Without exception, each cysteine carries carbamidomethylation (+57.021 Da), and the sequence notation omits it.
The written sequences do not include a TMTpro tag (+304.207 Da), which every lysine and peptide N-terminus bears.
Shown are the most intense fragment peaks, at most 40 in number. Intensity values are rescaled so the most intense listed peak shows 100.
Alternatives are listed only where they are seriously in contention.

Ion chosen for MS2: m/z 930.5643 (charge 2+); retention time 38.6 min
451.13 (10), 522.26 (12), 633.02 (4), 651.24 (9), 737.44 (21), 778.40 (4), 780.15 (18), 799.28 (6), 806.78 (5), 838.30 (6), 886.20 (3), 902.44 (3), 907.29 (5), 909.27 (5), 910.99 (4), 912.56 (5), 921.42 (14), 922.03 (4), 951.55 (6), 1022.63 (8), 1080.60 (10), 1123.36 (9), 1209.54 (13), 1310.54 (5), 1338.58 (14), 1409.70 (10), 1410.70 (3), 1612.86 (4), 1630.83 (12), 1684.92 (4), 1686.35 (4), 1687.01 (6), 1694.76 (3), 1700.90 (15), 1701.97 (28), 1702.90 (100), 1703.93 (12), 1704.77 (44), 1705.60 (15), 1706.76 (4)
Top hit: KTLEEEAK
How sure: confident
PTMs: only the fixed ones | Matched intensity: 37% | Bond coverage: 7 of 7 | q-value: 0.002 | Protein match: Myosin-9 (MYH9, P35579) | Protein positions: 1174-1181 | Protein's organism: Homo sapiens | Neutral mass: 1859.114 Da | Stretches of unproven order: none
Peak annotations: 451.13 = y1, 522.26 = y2, 651.24 = y3, 737.44 = b1, 780.15 = y4, 838.30 = b2, 909.27 = y5, 921.42 = precursor-H2O^2, 951.55 = b3, 1022.63 = y6, 1080.60 = b4, 1123.36 = y7, 1209.54 = b5, 1310.54 = a6, 1338.58 = b6, 1409.70 = b7, 1410.70 = b7 M+1

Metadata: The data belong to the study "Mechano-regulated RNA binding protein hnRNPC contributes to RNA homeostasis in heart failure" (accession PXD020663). This sample is of Homo sapiens origin. Protein cleavage by trypsin. These are CID spectra acquired on Orbitrap Fusion Lumos. Fragments were measured at unit resolution, so match them within 0.5 m/z.